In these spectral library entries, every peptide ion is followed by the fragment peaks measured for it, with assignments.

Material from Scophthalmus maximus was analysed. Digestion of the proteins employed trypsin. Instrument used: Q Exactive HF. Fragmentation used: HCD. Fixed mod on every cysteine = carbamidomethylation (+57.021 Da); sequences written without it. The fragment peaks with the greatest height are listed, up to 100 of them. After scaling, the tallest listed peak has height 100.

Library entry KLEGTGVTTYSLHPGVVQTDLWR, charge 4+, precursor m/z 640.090
[110.07,18] "H immonium" / [120.08,19] / [129.10,23] / [130.09,9] / [136.08,15] "Y immonium"
[139.09,6] / [141.07,7] / [147.11,32] / [159.09,13] "W immonium" / [169.13,6]
[173.13,8] / [175.12,9] "y1" / [185.13,5] / [185.17,16] / [188.31,5]
[195.08,11] / [212.10,21] / [213.16,11] / [223.11,20] / [225.97,9]
[229.13,7] "y3-NH3++" / [240.10,19] / [251.10,5] / [257.12,5] / [260.20,15]
[310.10,11] / [344.20,10] / [389.72,5] / [417.25,5] / [460.26,7]
[470.15,15] / [474.27,7] "y3" / [500.70,5] / [560.32,11] / [586.32,8] "b6"
[589.31,8] "y4" / [622.29,16] / [630.80,100] / [633.34,7] / [634.30,6]
[635.33,8] / [659.39,7] / [660.38,10] / [661.39,8] / [685.40,10] "b7"
[687.38,37] / [689.35,9] / [690.35,12] "y5" / [699.35,7] / [714.38,19]
[735.37,7] / [761.39,13] / [771.42,8] / [784.74,11] / [791.43,9]
[792.42,16] / [802.43,10] / [818.42,7] "y6" / [820.93,8] "b16++" / [834.43,14]
[835.94,10] "y14++" / [836.45,14] "y14++ isotope" / [836.93,11] / [853.94,6] / [854.43,7]
[859.43,24] / [870.46,8] "b17++" / [886.46,8] "y15++" / [906.45,9] / [907.45,14]
[936.99,7] "y16++" / [947.50,15] / [995.50,7] / [1020.50,8] / [1021.49,20]
[1022.49,46] / [1153.59,8] "y10-NH3" / [1170.63,12] "y10"
Confidence: 98%

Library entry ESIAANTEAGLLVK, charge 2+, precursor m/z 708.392
[110.07,15] / [112.84,6] / [120.08,20] / [120.74,4] / [129.10,23] "y1-H2O"
[130.09,10] "y1-NH3" / [136.08,24] / [143.08,9] "int AA" / [143.12,6] / [147.11,27] "y1"
[157.13,9] "int IA-CO" / [159.09,8] / [171.08,5] / [173.13,12] "int SI-CO" / [175.12,10]
[181.06,8] / [185.13,11] "int IA" / [185.17,5] / [189.09,7] "a2" / [197.13,4]
[199.07,31] "b2-H2O" / [199.18,5] / [201.12,14] "int SI" / [213.09,5] / [215.14,4]
[216.10,6] "int NT" / [217.08,31] "b2" / [237.13,4] / [242.15,4] "int AGL" / [246.18,9] "y2"
[266.15,7] / [272.16,8] "int SIA" / [284.16,10] / [288.12,6] / [294.14,16]
[312.16,64] "b3-H2O" / [325.19,5] / [330.17,24] "b3" / [341.14,6] / [355.20,6]
[359.27,11] "y3" / [371.17,4] / [383.19,35] "b4-H2O" / [401.20,15] "b4" / [454.23,17] "b5-H2O"
[464.27,5] "y9-NH3++" / [472.24,6] "b5" / [499.29,5] "y10-H2O++" / [529.37,14] "y5" / [535.30,10] "y11-NH3++"
[586.28,5] "b6" / [600.41,21] "y6" / [626.98,5] / [639.31,6] / [640.30,4]
[644.32,10] / [690.86,9] / [698.84,5] / [699.35,11] / [699.85,18]
[703.34,7] / [711.33,4] / [724.35,5] / [728.36,4] / [729.46,26] "y7"
[753.38,6] / [761.40,5] / [770.40,4] / [779.36,7] / [780.37,8]
[782.40,4] / [824.41,7] / [825.40,8] / [830.50,38] "y8" / [832.41,6]
[852.44,4] / [876.41,10] / [890.45,5] / [911.42,5] / [923.46,6]
[924.46,9] / [926.52,5] "y9-H2O" / [927.52,22] "y9-NH3" / [933.41,6] / [944.54,81] "y9"
[986.44,4] / [997.58,6] "y10-H2O" / [998.56,19] "y10-NH3" / [999.54,5] / [1015.58,100] "y10"
[1037.52,10] / [1046.48,5] / [1057.50,4] "b11" / [1062.52,5] / [1068.58,5]
[1069.59,10] "y11-NH3" / [1086.61,86] "y11" / [1176.58,5] / [1191.56,6] / [1199.70,6] "y12"
Confidence: 99%

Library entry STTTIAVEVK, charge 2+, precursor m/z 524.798
[110.07,2] / [116.07,8] / [120.08,4] / [129.10,6] "y1-H2O" / [130.09,5] "y1-NH3"
[138.09,2] / [141.10,3] / [143.08,9] / [147.11,10] "y1" / [155.08,5]
[155.12,6] / [161.09,12] "a2" / [171.08,5] "b2-H2O" / [171.11,2] / [175.11,3]
[183.11,11] / [185.09,3] / [187.14,7] / [189.09,12] "b2" / [197.13,2]
[200.14,78] / [201.12,43] / [203.10,4] / [215.14,4] / [216.10,2]
[226.12,2] / [228.13,13] / [229.12,9] / [246.18,10] "y2" / [248.16,2]
[268.17,3] / [272.12,7] "b3-H2O" / [278.15,2] / [298.18,2] / [300.16,3]
[306.16,5] / [307.14,2] / [325.19,2] / [327.21,2] / [330.14,2]
[345.21,17] / [355.16,4] / [357.21,4] "y3-H2O" / [369.21,2] / [373.17,6] "b4-H2O"
[375.22,4] "y3" / [379.70,13] / [399.23,2] / [399.74,3] / [402.69,5]
[408.71,3] / [411.21,2] / [411.70,100] / [412.75,4] / [413.24,2]
[417.20,4] / [421.75,4] "y8-H2O++" / [454.18,2] / [463.27,7] / [468.25,2]
[474.29,5] "y4" / [477.21,2] / [491.23,2] / [492.28,3] / [506.79,6]
[515.79,3] "prec-H2O++" / [516.26,3] / [522.24,3] / [545.33,20] "y5" / [555.23,7]
[604.31,2] / [606.32,7] / [615.33,2] / [635.32,3] / [645.31,2]
[658.41,19] "y6" / [658.54,2] / [661.34,6] / [668.31,6] / [694.30,4]
[706.35,7] / [707.35,3] / [717.36,4] / [725.33,21] / [734.38,3]
[740.38,2] / [744.38,2] / [748.35,2] / [758.38,33] / [759.47,18]
[767.40,2] / [804.38,5] / [821.41,33] / [822.39,80] / [822.59,2]
[833.39,2] / [834.41,7] / [860.51,21] "y8" / [935.46,2] / [945.46,4]
Confidence: 99%

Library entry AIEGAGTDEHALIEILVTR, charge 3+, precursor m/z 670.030
[110.07,5] "H immonium" / [120.08,9] / [129.10,2] / [136.08,5] / [143.12,2]
[147.11,2] / [157.13,100] "a2" / [159.09,3] / [173.13,1] "int VT-CO" / [175.12,8] "y1"
[183.15,1] / [185.13,37] "b2" / [185.16,2] / [187.07,1] "int EG" / [199.07,1] "int TD-H2O"
[201.12,1] "int VT" / [213.09,2] / [215.14,3] "int IE-CO" / [217.08,2] "int TD" / [225.97,2]
[243.13,3] "int IE" / [258.11,1] "int EGA" / [267.11,2] "int EH" / [276.13,1] / [276.17,3] "y2"
[312.16,2] / [314.17,4] "b3" / [329.15,2] / [371.19,2] "b4" / [375.24,6] "y3"
[488.32,10] "y4" / [506.31,2] / [512.21,1] / [513.20,2] / [540.20,1]
[540.78,2] / [549.31,2] / [582.86,6] "y10++" / [583.26,1] / [601.40,9] "y5"
[611.24,3] / [638.37,2] "y11-H2O++" / [647.39,4] / [647.88,3] / [660.36,2]
[662.40,2] / [668.26,2] / [704.89,2] "y12++" / [705.40,2] "y12++ isotope" / [716.41,1]
[724.33,2] / [730.45,14] "y6" / [739.31,3] / [755.41,5] "y13++" / [774.93,3] "y14-H2O++"
[775.41,2] "y14-NH3++" / [779.30,3] / [783.93,23] "y14++" / [791.43,2] / [795.37,1]
[797.32,3] / [819.45,9] "y15++" / [819.95,11] "y15++ isotope" / [837.43,1] / [838.95,3] "y16-H2O++"
[839.96,2] / [843.53,13] "y7" / [847.96,45] "y16++" / [850.33,4] / [851.35,1]
[852.39,3] / [868.35,3] / [894.47,5] / [903.47,37] "y17-H2O++" / [905.46,2]
[906.47,3] / [907.48,5] / [912.48,61] "y17++" / [913.97,3] / [956.62,14] "y8"
[963.41,4] "b10-H2O" / [964.44,2] / [965.46,2] / [981.41,3] "b10" / [982.45,3]
[1007.51,2] / [1008.52,5] / [1027.65,15] "y9" / [1072.62,2] / [1076.50,3]
[1094.51,4] / [1095.54,3] / [1121.61,2] / [1164.71,8] "y10" / [1205.56,2]
[1207.57,2] / [1223.57,2] / [1224.59,1] / [1293.75,3] "y11" / [1408.78,2] "y12"
Confidence: 99%

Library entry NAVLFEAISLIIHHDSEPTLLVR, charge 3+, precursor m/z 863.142
[110.07,13] "H immonium" / [120.08,100] "F immonium" / [129.10,21] / [130.07,10] / [136.08,46]
[143.12,22] / [147.11,21] / [157.10,11] / [158.09,24] "a2" / [159.09,16]
[171.11,20] / [175.12,28] "y1" / [183.15,12] / [185.17,21] / [186.09,36] "b2"
[191.12,15] / [199.18,12] / [201.12,13] / [213.16,15] / [219.11,23]
[225.98,18] / [231.17,19] / [242.15,20] / [244.17,13] / [261.09,13]
[267.15,11] "b3-H2O" / [285.16,76] "b3" / [295.14,11] / [299.17,11] / [377.15,18]
[398.24,17] "b4" / [429.14,16] / [652.35,18] "y11++" / [657.31,11] "b6-NH3" / [699.79,11]
[703.35,15] / [703.69,22] / [709.38,10] / [765.40,11] / [820.41,10]
[829.45,10] / [842.43,15] / [846.41,10] / [851.43,14] / [854.46,17]
[857.86,14] / [858.08,10] / [859.46,10] / [865.48,17] "y15++" / [865.99,33] "y15++ isotope"
[897.49,17] "y8-NH3" / [902.46,11] / [922.03,17] "y16++" / [922.51,17] / [930.37,12]
[938.87,16] / [939.39,13] / [943.48,13] / [951.48,12] / [957.54,28] "y17++"
[958.52,12] / [960.45,10] / [972.46,10] / [974.90,10] / [980.46,10]
[988.43,17] / [1005.50,11] / [1007.00,10] / [1013.04,11] "y18-H2O++" / [1014.96,12]
[1015.44,14] / [1016.47,14] / [1022.07,23] "y18++" / [1022.56,51] "y18++ isotope" / [1023.54,22]
[1023.95,24] / [1025.51,10] / [1029.57,13] "y9" / [1030.57,23] / [1031.08,20]
[1033.53,10] / [1045.54,13] / [1053.53,14] / [1054.55,36] / [1055.03,66]
[1081.00,12] / [1086.54,13] / [1090.58,11] / [1095.61,54] "y19++" / [1096.10,97]
[1110.55,14] / [1118.53,15] / [1149.61,14] "y10-NH3" / [1152.15,48] "y20++" / [1152.65,93] "y20++ isotope"
[1166.61,17] "y10" / [1180.55,18] / [1201.69,13] "y21++" / [1213.61,24] / [1303.67,20] "y11"
Confidence: 90%